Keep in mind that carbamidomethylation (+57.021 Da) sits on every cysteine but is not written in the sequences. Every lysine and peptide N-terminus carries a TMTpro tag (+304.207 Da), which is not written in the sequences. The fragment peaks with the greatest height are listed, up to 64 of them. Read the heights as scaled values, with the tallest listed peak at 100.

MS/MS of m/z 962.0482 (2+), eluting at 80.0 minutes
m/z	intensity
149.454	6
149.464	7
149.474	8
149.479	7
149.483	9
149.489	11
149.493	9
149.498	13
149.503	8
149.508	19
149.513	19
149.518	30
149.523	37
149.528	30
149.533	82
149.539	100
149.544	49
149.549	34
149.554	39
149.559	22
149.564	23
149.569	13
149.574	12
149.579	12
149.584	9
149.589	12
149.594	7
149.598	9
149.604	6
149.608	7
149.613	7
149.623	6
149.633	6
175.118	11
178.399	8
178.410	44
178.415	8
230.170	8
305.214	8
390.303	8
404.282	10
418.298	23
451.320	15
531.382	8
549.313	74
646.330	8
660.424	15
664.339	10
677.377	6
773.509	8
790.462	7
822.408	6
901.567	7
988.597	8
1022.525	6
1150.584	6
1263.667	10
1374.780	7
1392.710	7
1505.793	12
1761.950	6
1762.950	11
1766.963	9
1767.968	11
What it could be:
#1 LLELQSIGTN(deam)NFLR: 0.99
Chemical formula: C80[13C]7H144N20[15N]2O26 | Error: +1.1 ppm | Backbone bonds with an ion: 10 of 13 | Protein match: Mitochondrial proton/calcium exchanger protein (LETM1, O95202) | Taxon: Homo sapiens | Observed mass: 1922.082 Da | Stretches of unproven order: G8-T9, N11-L13
Ions assigned:
- 175.118: y1
- 305.214: whole tag
- 390.303: a1
- 418.298: b1
- 531.382: b2
- 549.313: y4
- 660.424: b3
- 664.339: y5
- 773.509: b4
- 822.408: y7
- 901.567: b5
- 988.597: b6
- 1022.525: y9
- 1150.584: y10
- 1263.667: y11
- 1374.780: b10
- 1392.710: y12
- 1505.793: y13

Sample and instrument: Sampled organism(s): Homo sapiens. The protease used was trypsin. These are HCD spectra acquired on Orbitrap Fusion Lumos.